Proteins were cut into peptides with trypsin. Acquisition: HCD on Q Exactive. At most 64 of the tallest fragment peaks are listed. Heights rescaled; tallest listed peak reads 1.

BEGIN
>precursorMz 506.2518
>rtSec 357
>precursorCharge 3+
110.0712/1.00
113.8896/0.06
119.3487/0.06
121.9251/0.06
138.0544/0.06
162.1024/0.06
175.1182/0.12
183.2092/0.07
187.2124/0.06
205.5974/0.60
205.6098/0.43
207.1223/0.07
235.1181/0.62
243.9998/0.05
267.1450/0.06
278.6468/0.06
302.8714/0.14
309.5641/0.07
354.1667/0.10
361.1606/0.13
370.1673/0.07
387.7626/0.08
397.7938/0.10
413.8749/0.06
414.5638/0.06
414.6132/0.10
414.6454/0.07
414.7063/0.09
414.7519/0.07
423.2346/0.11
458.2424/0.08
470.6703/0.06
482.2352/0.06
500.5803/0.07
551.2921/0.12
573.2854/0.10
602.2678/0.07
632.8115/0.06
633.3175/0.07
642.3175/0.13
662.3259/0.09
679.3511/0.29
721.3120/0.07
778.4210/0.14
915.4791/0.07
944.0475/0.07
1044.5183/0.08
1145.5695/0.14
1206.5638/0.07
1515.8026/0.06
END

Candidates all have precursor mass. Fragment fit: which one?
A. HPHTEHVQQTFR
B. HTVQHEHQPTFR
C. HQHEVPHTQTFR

(A)
Compare the matched b and y ions: 13 for A, 2 for B and 3 for C.

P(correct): 99%
Identified fragments: 110.0712 -> H immonium, 235.1181 -> b2, 679.3511 -> y5, 778.4210 -> y6, 1145.5695 -> y9, 361.1606 -> b6-H2O++, 175.1182 -> y1, 551.2921 -> y4, 423.2346 -> y3, 573.2854 -> y9++, 354.1667 -> b3-H2O, 662.3259 -> y5-NH3, 1044.5183 -> y8, 458.2424 -> y7++, 602.2678 -> b5, 915.4791 -> y7, 633.3175 -> y10-H2O++ iso1, 370.1673 -> b6++, 721.3120 -> b6-H2O, 207.1223 -> a2, 500.5803 -> precursor-NH3+++, 632.8115 -> y10-H2O++, 267.1450 -> y4-H2O++